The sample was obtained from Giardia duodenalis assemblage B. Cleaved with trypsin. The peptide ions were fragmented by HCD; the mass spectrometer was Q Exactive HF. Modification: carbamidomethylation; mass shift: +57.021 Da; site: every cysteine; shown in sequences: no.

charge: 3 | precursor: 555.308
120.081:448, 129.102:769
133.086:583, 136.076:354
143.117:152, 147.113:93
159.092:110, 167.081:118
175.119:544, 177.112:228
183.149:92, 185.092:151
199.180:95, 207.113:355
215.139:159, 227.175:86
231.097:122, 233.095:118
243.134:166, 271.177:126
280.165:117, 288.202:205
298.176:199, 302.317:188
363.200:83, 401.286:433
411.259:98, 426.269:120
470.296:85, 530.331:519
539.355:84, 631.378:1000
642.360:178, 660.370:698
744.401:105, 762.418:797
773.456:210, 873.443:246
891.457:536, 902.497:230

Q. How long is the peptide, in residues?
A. The peptide is 14 residues long.

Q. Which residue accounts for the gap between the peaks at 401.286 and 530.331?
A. The match is glutamate (E): gap 129.045, residue mass 129.043.

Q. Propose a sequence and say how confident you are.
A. SFKPSILEMTEILR
Probability correct: 99%

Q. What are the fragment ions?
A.
175.119,y1 +R
288.202,y2 +L
401.286,y3 +I
530.331,y4 +E
631.378,y5 +T
762.418,y6 +M
891.457,y7 +E
363.200,b3 +SFK
660.370,b6 +PSI
773.456,b7 +L
902.497,b8 +E
271.177,y2-NH3
744.401,y6-H2O
873.443,y7-H2O
642.360,b6-H2O
207.113,a2
167.081,PS-H2O internal
185.092,PS internal
199.180,IL-CO internal
215.139,LE-CO internal
227.175,IL internal
231.097,TE internal
233.095,MT internal
243.134,LE internal
280.165,PSI-H2O internal
298.176,PSI internal
411.259,PSIL internal
426.269,KPSI internal
120.081,F immonium